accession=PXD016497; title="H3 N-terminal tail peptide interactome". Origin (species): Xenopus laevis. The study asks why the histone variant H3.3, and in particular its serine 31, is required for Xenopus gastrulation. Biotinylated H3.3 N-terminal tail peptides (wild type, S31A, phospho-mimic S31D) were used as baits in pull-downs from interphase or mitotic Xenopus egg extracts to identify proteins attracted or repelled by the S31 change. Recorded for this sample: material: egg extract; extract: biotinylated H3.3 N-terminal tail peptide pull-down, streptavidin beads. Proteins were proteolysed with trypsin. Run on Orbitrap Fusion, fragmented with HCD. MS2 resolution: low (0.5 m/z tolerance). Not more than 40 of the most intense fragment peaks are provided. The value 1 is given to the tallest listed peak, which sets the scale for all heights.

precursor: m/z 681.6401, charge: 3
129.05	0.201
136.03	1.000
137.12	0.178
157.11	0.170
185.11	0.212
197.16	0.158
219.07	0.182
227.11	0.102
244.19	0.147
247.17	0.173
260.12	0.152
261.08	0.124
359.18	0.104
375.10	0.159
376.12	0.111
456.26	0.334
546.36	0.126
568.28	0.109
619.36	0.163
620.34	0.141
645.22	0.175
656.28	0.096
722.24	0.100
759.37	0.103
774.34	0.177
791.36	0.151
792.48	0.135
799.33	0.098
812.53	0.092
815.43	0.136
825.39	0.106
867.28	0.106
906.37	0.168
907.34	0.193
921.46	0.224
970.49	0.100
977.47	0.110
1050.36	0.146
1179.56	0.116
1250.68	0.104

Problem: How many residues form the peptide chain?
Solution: Peptide length = 17 residues.

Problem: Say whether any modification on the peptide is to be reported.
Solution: No reportable modification.

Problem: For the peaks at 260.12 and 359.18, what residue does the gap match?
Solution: Taking the difference yields 99.06, in agreement with valine (V), residue mass 99.07.

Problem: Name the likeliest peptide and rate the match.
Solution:
1) DMQYTTYYADGDYPVIK, high, 99%

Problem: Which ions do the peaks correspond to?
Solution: 260.12 (y_2), 359.18 (y_3), 456.26 (y_4), 619.36 (y_5), 791.36 (y_7), 906.37 (y_8), 977.47 (y_9), 247.17 (b_2), 375.10 (b_3), 129.05 (y_1-H2O), 774.34 (y_7-NH3), 722.24 (b_6-H2O), 219.07 (a_2), 136.03 (immonium Y)

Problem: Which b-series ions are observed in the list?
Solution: b2 and b3.

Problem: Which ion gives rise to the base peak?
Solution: The ion observed at m/z 136.03 is immonium Y. It represents the immonium ion of tyrosine.

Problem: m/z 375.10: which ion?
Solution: That's b_3 at m/z 375.10, in other words the first 3 residues (DMQ), charge 1+.